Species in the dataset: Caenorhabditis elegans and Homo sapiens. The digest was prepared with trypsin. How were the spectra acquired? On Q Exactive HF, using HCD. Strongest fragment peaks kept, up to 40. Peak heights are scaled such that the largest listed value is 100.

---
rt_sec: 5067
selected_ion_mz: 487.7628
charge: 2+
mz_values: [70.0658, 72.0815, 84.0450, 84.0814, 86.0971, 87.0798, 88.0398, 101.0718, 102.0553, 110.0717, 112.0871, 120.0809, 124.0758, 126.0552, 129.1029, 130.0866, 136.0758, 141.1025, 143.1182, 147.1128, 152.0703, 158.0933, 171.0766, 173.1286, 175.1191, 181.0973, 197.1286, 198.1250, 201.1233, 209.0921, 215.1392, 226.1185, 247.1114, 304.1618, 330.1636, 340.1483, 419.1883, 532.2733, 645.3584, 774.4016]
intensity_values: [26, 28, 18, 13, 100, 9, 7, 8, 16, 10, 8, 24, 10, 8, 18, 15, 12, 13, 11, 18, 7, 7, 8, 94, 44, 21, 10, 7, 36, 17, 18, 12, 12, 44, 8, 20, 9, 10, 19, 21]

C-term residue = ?
R, arginine.

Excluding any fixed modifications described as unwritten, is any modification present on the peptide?
No, none to report.

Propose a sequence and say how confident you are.
SLELLDER
Probability: 0.99

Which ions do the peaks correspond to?
y1 175.1191 | y2 304.1618 | y3 419.1883 | y4 532.2733 | y5 645.3584 | y6 774.4016 | b2 201.1233 | b3 330.1636 | y1-NH3 158.0933 | a2 173.1286 | E-H2O immonium 84.0450 | L/I immonium 86.0971 | D immonium 88.0398 | E immonium 102.0553 | R-NH3 immonium 112.0871

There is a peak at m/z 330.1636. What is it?
Identity of m/z 330.1636: b3 - the first 3 residues (SLE), charge 1+.

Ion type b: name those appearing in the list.
b2 and b3.